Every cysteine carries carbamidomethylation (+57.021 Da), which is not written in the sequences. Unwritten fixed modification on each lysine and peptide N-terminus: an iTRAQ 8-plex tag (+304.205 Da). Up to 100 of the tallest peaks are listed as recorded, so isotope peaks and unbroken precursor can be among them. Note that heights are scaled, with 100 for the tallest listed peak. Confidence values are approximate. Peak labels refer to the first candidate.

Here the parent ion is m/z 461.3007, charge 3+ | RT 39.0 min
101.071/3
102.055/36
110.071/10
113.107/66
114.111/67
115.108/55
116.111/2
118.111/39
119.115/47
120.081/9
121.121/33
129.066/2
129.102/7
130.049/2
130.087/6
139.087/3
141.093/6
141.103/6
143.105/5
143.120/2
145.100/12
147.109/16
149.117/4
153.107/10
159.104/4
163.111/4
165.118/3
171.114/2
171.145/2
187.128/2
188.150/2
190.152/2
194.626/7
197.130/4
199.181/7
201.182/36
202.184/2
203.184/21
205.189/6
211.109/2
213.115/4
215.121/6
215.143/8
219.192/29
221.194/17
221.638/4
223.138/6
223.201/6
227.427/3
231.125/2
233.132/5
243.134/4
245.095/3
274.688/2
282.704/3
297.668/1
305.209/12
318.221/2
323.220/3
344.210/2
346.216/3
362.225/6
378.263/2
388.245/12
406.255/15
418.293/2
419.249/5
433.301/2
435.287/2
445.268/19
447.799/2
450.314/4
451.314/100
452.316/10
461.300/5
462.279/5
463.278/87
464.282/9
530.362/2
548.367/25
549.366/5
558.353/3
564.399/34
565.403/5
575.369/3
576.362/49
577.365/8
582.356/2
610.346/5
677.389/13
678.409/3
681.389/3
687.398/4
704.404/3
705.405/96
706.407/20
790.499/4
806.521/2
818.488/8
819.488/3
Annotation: 451.314 = y1+ +K, 564.399 = y2+ +I, 282.704 = y2++, 806.521 = y4+ +EI, 406.255 = b1+ +T, 463.278 = b2+ +G, 576.362 = b3+ +I, 705.405 = b4+ +E, 818.488 = b5+ +I, 445.268 = b2-H2O+, 558.353 = b3-H2O+, 687.398 = b4-H2O+, 378.263 = a1+, 435.287 = a2+, 548.367 = a3+, 461.300 = precursor+++, 171.114 = int(GI), 243.134 = int(IE), 102.055 = immonium E, 305.209 = tag ion, 113.107 = tag reporter, 114.111 = tag reporter, 115.108 = tag reporter, 116.111 = tag reporter, 118.111 = tag reporter, 119.115 = tag reporter, 121.121 = tag reporter, 452.316 = y1+ iso1, 464.282 = b2+ iso1, 549.366 = a3+ iso1, 565.403 = y2+ iso1, 577.365 = b3+ iso1, 706.407 = b4+ iso1, 819.488 = b5+ iso1
First choice: TGIEIIK
Est. probability: 0.98
Formula: C49[13C]14H112N14[15N]2O17 | Calculated mass: 1380.8802 Da | Backbone bonds with an ion: 6 of 6 | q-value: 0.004 | Precursor neutral mass: 1380.880 Da

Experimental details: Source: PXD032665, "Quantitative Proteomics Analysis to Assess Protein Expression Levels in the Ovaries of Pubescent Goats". Source species: Capra hircus. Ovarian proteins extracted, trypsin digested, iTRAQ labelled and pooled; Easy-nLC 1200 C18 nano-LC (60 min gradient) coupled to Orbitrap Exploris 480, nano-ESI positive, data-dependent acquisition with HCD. Sample details: strain: Anhui white goat; material: ovary; itraq mix: prepubertal and pubertal ovaries. The digestion used trypsin.